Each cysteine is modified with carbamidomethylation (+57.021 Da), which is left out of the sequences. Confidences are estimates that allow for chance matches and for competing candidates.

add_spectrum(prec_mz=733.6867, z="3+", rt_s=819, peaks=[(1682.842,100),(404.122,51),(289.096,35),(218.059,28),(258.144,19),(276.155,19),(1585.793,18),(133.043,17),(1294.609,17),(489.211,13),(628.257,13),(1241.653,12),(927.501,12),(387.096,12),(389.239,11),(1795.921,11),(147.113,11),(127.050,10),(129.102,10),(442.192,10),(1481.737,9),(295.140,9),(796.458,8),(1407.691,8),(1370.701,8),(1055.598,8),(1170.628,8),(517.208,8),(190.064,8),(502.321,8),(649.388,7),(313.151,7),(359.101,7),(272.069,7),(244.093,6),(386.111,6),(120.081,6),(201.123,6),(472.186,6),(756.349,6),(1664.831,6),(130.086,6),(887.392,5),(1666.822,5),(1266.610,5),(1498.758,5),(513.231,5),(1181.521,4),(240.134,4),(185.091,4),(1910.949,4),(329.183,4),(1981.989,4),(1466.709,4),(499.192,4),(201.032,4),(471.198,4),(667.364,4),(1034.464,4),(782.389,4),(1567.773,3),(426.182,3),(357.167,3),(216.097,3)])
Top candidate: CGADIPSQEADKMFFLIEK
Confidence: almost certain
Elemental formula: C97H151N23O31S2
Monoisotopic mass: 2198.0388 Da
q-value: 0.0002
Order taken from the database: C1-G2
Fragment matches:
- 120.08: Imm-F
- 129.10: y1-H2O+
- 130.09: y1-NH3+
- 133.04: a1+
- 147.11: y1+
- 185.09: int. PS
- 190.06: a2+
- 216.10: int. SQ
- 218.06: b2+
- 244.09: int. GAD
- 258.14: y2-H2O+
- 276.16: y2+
- 289.10: b3+
- 295.14: int. PSQ-H2O
- 313.15: int. PSQ
- 386.11: b4-H2O+
- 389.24: y3+
- 404.12: b4+
- 426.18: int. MFF
- 442.19: int. PSQE
- 489.21: a5+
- 499.19: b5-H2O+
- 502.32: y4+
- 513.23: int. PSQEA
- 517.21: b5+
- 628.26: int. PSQEAD
- 649.39: y5+
- 796.46: y6+
- 927.50: y7+
- 1055.60: y8+
- 1170.63: y9+
- 1241.65: y10+
- 1370.70: y11+
- 1481.74: y12-NH3+
- 1498.76: y12+
- 1567.77: y13-H2O+
- 1585.79: y13+
- 1664.83: y14-H2O+
- 1682.84: y14+
- 1795.92: y15+
- 1910.95: y16+
- 1981.99: y17+

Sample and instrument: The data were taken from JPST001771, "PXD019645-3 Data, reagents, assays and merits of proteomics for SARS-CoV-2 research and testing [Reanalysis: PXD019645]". Sample conditions: material: cells. Digestion protease: trypsin. Acquisition instrument: Orbitrap Fusion Lumos.